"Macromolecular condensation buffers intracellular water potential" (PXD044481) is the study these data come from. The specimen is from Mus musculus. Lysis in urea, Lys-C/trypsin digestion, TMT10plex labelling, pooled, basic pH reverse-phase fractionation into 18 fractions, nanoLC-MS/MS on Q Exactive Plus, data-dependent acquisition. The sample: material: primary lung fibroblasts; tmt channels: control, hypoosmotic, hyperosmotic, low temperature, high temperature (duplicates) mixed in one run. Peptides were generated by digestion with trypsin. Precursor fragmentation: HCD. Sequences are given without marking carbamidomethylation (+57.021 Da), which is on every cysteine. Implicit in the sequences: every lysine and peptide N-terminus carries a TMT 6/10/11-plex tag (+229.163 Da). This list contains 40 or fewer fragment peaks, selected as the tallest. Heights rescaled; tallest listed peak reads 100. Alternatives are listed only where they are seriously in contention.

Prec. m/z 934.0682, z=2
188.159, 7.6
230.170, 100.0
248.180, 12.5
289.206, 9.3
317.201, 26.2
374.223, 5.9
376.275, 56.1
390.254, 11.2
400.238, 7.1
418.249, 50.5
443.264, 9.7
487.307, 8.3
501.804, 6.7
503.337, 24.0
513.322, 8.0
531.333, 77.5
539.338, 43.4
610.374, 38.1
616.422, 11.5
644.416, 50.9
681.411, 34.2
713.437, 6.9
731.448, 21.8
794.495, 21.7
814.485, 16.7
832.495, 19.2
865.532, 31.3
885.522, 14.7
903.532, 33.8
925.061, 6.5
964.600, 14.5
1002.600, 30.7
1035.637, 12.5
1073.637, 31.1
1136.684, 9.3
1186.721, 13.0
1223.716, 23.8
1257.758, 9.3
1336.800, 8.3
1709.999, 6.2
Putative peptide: STLISTAVALAAYK, probability 99%
Molecular formula: C80[13C]8H149N17[15N]2O24
Monoisotopic mass: 1866.1232 Da
Explained intensity: 94%
Cleavages seen: 13 of 13
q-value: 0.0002
Protein: Xanthine dehydrogenase/oxidase (Xdh, Q00519)
Species: Mus musculus
Residues whose order the peaks leave open: none
Matched peaks: 230.170 is whole tag | 531.333 is b3 | 376.275 is y1 | 644.416 is b4 | 418.249 is b2 | 539.338 is y2 | 610.374 is y3 | 681.411 is y4 | 903.532 is b7 | 865.532 is y6 | 1073.637 is b9 | 1002.600 is b8 | 317.201 is b1 | 503.337 is a3 | 1223.716 is y10 | 731.448 is b5 | 794.495 is y5 | 832.495 is b6 | 814.485 is b6-H2O | 885.522 is b7-H2O | 964.600 is y7 | 1186.721 is b10 | 1035.637 is y8 | 616.422 is a4 | 390.254 is a2 | 1257.758 is b11 | 289.206 is a1 | 1136.684 is y9 | 1336.800 is y11 | 513.322 is b3-H2O | 400.238 is b2-H2O | 713.437 is b5-H2O | 925.061 is precursor-H2O 2+